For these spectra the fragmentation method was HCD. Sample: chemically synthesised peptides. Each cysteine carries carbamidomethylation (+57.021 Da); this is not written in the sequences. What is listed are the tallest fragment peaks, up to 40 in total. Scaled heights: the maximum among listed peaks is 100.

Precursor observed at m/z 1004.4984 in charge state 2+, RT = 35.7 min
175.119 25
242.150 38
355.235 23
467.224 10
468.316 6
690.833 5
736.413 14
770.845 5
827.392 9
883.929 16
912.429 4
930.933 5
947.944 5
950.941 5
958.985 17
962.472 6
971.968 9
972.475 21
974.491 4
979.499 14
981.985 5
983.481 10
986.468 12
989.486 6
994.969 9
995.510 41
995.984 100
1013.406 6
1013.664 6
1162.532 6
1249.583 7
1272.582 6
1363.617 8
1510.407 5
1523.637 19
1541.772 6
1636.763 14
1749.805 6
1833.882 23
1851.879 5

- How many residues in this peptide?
  It contains 16 residues.

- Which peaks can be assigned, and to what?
  y(1)	175.12
b(2)	242.15
b(3)	355.24
y(3)	467.22
b(4)	468.32
y(11) 2+	690.83
y(5)	736.41
y(12) 2+	770.85
y(13) 2+	827.39
y(14) 2+	883.93
y(15) 2+	947.94
y(7)-NH3	962.47
y(7)	979.50
p-H2O 2+	995.51
p-NH3 2+	995.98
y(9)-NH3	1162.53
y(10)-NH3	1249.58
b(11)	1272.58
y(11)-NH3	1363.62
y(12)-NH3	1523.64
b(13)	1541.77
y(13)-NH3	1636.76
y(14)-NH3	1749.81
b(15)	1833.88

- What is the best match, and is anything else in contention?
  LQILCNSAENELRYER, almost certain, 99%